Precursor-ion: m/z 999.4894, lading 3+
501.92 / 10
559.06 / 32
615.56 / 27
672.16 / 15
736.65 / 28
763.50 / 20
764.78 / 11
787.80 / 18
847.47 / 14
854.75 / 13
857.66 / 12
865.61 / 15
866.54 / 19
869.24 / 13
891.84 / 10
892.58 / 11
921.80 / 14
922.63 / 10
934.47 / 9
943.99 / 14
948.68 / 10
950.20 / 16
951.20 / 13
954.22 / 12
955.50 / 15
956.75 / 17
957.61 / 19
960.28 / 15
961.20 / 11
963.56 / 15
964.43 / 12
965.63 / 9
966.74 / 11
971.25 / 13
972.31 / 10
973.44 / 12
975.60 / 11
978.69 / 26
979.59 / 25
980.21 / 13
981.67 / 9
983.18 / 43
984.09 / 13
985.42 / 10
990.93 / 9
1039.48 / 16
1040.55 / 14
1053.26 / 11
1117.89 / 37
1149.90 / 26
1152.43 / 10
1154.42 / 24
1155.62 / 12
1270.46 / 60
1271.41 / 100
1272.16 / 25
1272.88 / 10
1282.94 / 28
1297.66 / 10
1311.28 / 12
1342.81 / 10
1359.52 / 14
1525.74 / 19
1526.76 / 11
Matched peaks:
892.58	y7
1039.48	y8
1154.42	y9
1525.74	y13
865.61	b5
501.92	b6++
559.06	b7++
615.56	b8++
1342.81	b9
672.16	b9++
736.65	b10++
764.78	b11++
857.66	b13++
1053.26	b16++
1117.89	b17++
1282.94	b21++
847.47	b5-H2O
763.50	y6 or y13++
1155.62	y9 iso1
1526.76	y13 iso1
Interpretation: (+229.16)-EIETYHNLLEGGQEDFESS(+27.99)GAGK(+229.16) 45%; (+229.16)-EIETYHNLLEGGQEDFES(+27.99)SGAGK(+229.16) 45%
The fragments leave the site open.

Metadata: The sample material stems from Mus musculus. CL4 CTL expressing APEX2-receptor-GFP labelled with biotin-phenol/H2O2 for 30 s, quenched, lysed, streptavidin bead enrichment, tryptic digestion, TMT 6-plex labelling, LC-MS/MS on Orbitrap Fusion; seaMass quantification. Recorded for this sample: strain: CL4 TCR transgenic BALB/c; material: CD8+ cytotoxic T cells; medium: IL-2 medium; extract: streptavidin pull-down of APEX2 biotinylated proteins. enzyme=trypsin. MS2 spectra: CID, acquired on Orbitrap Fusion. Fragments were measured at unit resolution, so match them within 0.5 m/z.